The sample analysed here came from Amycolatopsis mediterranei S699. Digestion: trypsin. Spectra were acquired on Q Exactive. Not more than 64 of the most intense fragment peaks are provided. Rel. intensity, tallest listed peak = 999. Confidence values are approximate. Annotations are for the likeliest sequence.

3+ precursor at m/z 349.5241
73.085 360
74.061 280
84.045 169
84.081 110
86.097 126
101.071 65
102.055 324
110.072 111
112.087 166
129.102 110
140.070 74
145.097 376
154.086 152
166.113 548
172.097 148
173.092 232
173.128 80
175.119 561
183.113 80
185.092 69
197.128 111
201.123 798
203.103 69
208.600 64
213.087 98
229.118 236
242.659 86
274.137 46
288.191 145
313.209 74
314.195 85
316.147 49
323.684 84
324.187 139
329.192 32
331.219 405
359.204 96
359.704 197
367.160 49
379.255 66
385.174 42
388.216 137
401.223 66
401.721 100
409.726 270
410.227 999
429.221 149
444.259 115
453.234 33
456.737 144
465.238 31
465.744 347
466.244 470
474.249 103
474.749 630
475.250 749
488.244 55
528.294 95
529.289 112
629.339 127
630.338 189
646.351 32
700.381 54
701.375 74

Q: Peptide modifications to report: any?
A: None.

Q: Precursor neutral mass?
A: 1045.550 Da [(m/z − 1.00728) × 3].

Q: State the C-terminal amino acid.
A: Residue: arginine (R).

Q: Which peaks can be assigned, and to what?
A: 175.119 y1, 331.219 y2, 166.113 y2 2+, 323.684 y5 2+, 359.204 y6 2+, 409.726 y7 2+, 474.249 y8 2+, 229.118 b2, 313.209 y2-H2O, 314.195 y2-NH3, 429.221 y3-NH3, 629.339 y5-NH3, 465.238 y8-H2O 2+, 201.123 a2, 274.137 int(TAT), 316.147 int(TVD), 74.061 Imm-T, 84.045 Imm-E-H2O, 102.055 Imm-E, 112.087 Imm-R-NH3

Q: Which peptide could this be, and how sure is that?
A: VETATVDRR
P(correct): 99%

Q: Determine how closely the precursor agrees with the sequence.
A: Taking 349.5245 as the calculated m/z, the error equals -1.1 ppm.

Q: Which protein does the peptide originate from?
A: Elongation factor P (efp, A0A9R0NVF0), residues 60 to 68.

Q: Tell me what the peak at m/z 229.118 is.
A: m/z 229.118 is assigned as b2, that is, the first 2 residues (VE), charge 1+.

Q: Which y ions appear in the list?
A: y1, y2, y5, y6, y7 and y8.